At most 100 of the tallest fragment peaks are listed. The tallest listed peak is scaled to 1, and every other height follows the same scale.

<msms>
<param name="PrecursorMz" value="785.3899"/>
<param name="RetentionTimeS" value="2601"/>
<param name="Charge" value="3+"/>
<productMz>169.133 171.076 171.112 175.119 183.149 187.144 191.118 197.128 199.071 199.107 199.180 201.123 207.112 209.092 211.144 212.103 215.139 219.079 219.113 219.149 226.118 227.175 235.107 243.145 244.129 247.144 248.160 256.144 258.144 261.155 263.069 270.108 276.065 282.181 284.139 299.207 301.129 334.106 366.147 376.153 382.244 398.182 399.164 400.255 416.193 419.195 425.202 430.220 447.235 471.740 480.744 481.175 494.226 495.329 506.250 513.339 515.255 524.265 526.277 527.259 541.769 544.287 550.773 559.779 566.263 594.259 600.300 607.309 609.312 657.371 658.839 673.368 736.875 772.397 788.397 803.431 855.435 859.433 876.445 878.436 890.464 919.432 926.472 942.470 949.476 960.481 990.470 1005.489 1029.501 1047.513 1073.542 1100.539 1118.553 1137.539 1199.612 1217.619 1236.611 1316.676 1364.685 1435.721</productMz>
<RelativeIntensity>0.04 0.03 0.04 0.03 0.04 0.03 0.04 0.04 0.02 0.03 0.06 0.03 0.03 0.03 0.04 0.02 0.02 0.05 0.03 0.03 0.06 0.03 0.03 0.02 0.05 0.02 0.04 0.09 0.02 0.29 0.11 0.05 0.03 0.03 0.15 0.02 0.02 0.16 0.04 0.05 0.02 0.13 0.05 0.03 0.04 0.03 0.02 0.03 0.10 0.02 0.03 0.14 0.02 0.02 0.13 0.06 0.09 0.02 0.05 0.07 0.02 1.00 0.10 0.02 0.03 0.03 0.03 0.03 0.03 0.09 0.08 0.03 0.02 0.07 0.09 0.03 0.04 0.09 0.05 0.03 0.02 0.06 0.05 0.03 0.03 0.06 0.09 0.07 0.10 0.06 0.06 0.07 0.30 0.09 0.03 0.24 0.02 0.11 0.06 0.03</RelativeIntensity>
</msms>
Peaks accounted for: 261.155 (y2); 447.235 (y3); 544.287 (y4); 657.371 (y5); 772.397 (y6); 919.432 (y7); 990.470 (y8); 1137.539 (y9); 1236.611 (y10); 299.207 (b3); 400.255 (b4); 513.339 (b5); 673.368 (b6); 788.397 (b7); 859.433 (b8); 430.220 (b8^2+); 960.481 (b9); 480.744 (b9^2+); 1047.513 (b10); 524.265 (b10^2+); 1118.553 (b11); 559.779 (b11^2+); 1217.619 (b12); 609.312 (b12^2+); 1364.685 (b13); 1435.721 (b14); 243.145 (y2-18); 244.129 (y2-17); 526.277 (y4-18); 527.259 (y4-17); 855.435 (y7-64); 926.472 (y8-64); 1073.542 (y9-64); 282.181 (b3-17); 382.244 (b4-18); 495.329 (b5-18); 942.470 (b9-18); 471.740 (b9-18^2+); 1029.501 (b10-18); 515.255 (b10-18^2+); 1100.539 (b11-18); 550.773 (b11-18^2+); 1199.612 (b12-18); 171.112 (int(GL)); 183.149 (int(IP-28)); 187.144 (int(LT-28)); 191.118 (int(FA-28)); 197.128 (int(LT-18)); 211.144 (int(IP)); 215.139 (int(LT)); 219.079 (int(AM(+15.99))); 219.113 (int(FA)); 219.149 (int(VF-28)); 247.144 (int(VF)); 256.144 (int(PW-28)); 258.144 (int(SAV)); 263.069 (int(M(+15.99)D)); 276.065 (int(C(+57.02)D)); 284.139 (int(PW)); 301.129 (int(WN)); 334.106 (int(AM(+15.99)D)); 366.147 (int(FAM(+15.99))); 376.153 (int(M(+15.99)DI)); 398.182 (int(PWN)); 481.175 (int(FAM(+15.99)D))
ID: KGLTLC(+57.02)DATSAVFAM(+15.99)DIPWNK
ID confidence: almost certain
Mods: carbamidomethylation on C6 and oxidation on M15; Precursor mass error: +1.4 ppm; Intensity explained: 79%; Bonds covered: 17 of 20; From protein: phosphoserine transaminase (Cthe_0295, A3DC54); Organism: Acetivibrio thermocellus; Neutral mass: 2353.148 Da; Residues the ladder does not order: K1-L3, N20-K21

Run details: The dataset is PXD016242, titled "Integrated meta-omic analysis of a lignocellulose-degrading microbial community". The sample: organism: SEM1b microbial consortium (Ruminiclostridium thermocellum, Coprothermobacter proteolyticus, Methanothermobacter thermautotrophicus and others); material: cells from culture; medium: spruce cellulose medium; time: 13 h. Enzyme: trypsin. Fragmentation by HCD; spectra measured on Q Exactive.